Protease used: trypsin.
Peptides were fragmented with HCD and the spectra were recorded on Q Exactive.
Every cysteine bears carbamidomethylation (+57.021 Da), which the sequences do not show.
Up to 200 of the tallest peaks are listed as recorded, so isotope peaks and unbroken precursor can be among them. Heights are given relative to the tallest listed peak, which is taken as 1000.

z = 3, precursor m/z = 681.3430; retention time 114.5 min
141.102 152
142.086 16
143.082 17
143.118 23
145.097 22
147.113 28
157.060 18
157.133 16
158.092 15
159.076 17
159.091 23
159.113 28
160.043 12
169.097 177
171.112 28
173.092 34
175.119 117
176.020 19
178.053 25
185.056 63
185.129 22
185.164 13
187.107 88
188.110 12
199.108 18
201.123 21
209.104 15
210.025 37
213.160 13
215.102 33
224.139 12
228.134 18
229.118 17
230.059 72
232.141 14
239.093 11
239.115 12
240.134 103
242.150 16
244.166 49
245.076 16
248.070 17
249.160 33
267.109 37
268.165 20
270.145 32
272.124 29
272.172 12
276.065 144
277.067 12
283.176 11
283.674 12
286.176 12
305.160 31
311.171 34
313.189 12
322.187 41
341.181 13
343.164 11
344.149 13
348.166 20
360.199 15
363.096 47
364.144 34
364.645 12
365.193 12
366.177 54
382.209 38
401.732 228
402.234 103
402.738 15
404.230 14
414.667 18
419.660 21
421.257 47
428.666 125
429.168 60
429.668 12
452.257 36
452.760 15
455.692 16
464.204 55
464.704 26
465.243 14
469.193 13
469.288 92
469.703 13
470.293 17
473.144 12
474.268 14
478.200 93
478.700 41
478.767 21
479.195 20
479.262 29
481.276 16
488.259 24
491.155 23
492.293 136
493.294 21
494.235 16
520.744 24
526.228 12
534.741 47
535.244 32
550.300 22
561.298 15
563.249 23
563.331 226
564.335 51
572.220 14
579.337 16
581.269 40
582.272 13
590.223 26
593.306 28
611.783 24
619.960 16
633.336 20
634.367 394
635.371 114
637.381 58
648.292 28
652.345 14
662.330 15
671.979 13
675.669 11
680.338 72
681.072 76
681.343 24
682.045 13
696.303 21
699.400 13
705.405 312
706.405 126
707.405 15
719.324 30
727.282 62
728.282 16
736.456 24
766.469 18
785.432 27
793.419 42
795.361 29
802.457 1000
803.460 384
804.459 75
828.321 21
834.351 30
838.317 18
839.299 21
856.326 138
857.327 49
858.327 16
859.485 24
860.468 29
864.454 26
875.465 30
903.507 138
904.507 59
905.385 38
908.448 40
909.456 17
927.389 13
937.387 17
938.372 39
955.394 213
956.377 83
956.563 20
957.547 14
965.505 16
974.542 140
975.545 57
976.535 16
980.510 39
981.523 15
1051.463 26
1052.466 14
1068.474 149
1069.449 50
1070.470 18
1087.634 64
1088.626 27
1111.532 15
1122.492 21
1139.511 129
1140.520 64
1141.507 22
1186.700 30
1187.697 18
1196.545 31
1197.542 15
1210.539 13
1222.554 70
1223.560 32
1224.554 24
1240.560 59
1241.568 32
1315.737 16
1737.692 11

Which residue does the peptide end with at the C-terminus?
Arginine (R).

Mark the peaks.
175.119: y1
322.187: y2
421.257: y3
492.293: y4
563.331: y5
634.367: y6
705.405: y7
802.457: y8
401.732: y8++
903.507: y9
452.257: y9++
974.542: y10
1087.634: y11
1186.700: y12
1315.737: y13
276.065: b2
363.096: b3
491.155: b5
590.223: b6
727.282: b7
364.144: b7++
856.326: b8
428.666: b8++
955.394: b9
478.200: b9++
1068.474: b10
534.741: b10++
1139.511: b11
1240.560: b12
158.092: y1-NH3
305.160: y2-NH3
404.230: y3-NH3
785.432: y8-NH3
478.767: y10-H2O++
479.262: y10-NH3++
875.465: y18-NH3++
473.144: b5-H2O
838.317: b8-H2O
419.660: b8-H2O++
937.387: b9-H2O
469.193: b9-H2O++
1222.554: b12-H2O
611.783: b12-H2O++
248.070: a2
675.669: p-NH3+++
681.343: p+++
141.102: PA-CO internal
143.082: AA internal
143.118: AV-CO internal
145.097: AT-CO internal
157.133: LA-CO internal
169.097: PA internal
171.112: AV internal
173.092: AT internal
185.129: LA internal
185.164: VL-CO internal
199.108: TP internal
201.123: EV-CO internal
213.160: VL internal
228.134: GAV internal
229.118: EV internal
239.115: HE-CO internal
240.134: PAA internal
242.150: AAV internal
267.109: HE internal
268.165: LAT-H2O internal
270.145: ATP internal
286.176: LAT internal
311.171: PAAA internal
313.189: AAAV internal
341.181: ATPA internal
348.166: VHE-H2O internal
365.193: GAVH internal
366.177: VHE internal
382.209: PAAAA internal
465.243: VHEV internal
481.276: PAAAAV internal
277.067: b2 M+1
364.645: b7++ M+1
402.234: y8++ M+1
402.738: y8++ M+2
429.168: b8++ M+1
429.668: b8++ M+2
452.760: y9++ M+1
478.700: b9++ M+1
493.294: y4 M+1
535.244: b10++ M+1
564.335: y5 M+1
635.371: y6 M+1
706.405: y7 M+1
707.405: y7 M+2
728.282: b7 M+1
803.460: y8 M+1
804.459: y8 M+2
857.327: b8 M+1
858.327: b8 M+2
904.507: y9 M+1
975.545: y10 M+1
1140.520: b11 M+1
1187.697: y12 M+1
1223.560: b12-H2O M+1
1224.554: b12-H2O M+2
1241.568: b12 M+1

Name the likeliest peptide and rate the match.
1. CDSGAVHEVLATPAAAAVFR | 99%

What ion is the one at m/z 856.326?
The signal at m/z 856.326 is annotated b8: the first 8 residues (CDSGAVHE), charge 1+.